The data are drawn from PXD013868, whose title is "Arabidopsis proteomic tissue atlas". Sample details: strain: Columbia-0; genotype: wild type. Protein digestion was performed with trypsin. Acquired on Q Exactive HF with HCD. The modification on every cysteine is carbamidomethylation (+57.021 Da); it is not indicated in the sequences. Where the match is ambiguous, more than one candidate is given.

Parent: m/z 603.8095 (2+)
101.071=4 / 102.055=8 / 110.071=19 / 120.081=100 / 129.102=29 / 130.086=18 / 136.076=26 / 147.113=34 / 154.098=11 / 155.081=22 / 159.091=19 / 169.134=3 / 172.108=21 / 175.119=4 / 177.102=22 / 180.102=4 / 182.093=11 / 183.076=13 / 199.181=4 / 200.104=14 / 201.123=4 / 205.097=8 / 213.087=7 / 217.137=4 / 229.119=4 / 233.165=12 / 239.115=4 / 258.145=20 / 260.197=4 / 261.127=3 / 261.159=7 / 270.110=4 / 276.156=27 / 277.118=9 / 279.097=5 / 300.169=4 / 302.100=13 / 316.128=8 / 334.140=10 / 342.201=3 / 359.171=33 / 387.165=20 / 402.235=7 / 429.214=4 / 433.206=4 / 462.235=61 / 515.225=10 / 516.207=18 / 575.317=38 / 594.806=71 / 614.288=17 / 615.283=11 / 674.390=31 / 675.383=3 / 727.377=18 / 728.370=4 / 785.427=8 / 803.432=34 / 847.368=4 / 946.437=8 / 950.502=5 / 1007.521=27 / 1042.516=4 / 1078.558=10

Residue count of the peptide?
Residues: 10.

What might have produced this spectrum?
{"QAGFEVIWEK": "almost certain, 99%"}

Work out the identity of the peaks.
| m/z | ion |
|---|---|
| 147.113 | y1 |
| 276.156 | y2 |
| 462.235 | y3 |
| 575.317 | y4 |
| 674.390 | y5 |
| 803.432 | y6 |
| 950.502 | y7 |
| 1007.521 | y8 |
| 1078.558 | y9 |
| 200.104 | b2 |
| 129.102 | y1-H2O |
| 130.086 | y1-NH3 |
| 258.145 | y2-H2O |
| 785.427 | y6-H2O |
| 182.093 | b2-H2O |
| 183.076 | b2-NH3 |
| 239.115 | b3-H2O |
| 387.165 | b4-NH3 |
| 515.225 | b5-H2O |
| 516.207 | b5-NH3 |
| 614.288 | b6-H2O |
| 615.283 | b6-NH3 |
| 727.377 | b7-H2O |
| 728.370 | b7-NH3 |
| 101.071 | a1 |
| 172.108 | a2 |
| 594.806 | prec-H2O 2+ |
| 177.102 | internal GF-CO |
| 201.123 | internal EV-CO |
| 205.097 | internal GF |
| 229.119 | internal EV |
| 277.118 | internal FE |
| 300.169 | internal IW |
| 316.128 | internal WE |
| 334.140 | internal GFE |
| 342.201 | internal EVI |
| 429.214 | internal IWE |
| 433.206 | internal GFEV |
| 102.055 | Imm-E |
| 120.081 | Imm-F |
| 159.091 | Imm-W |

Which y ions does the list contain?
y1, y2, y3, y4, y5, y6, y7, y8 and y9.

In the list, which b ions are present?
b2.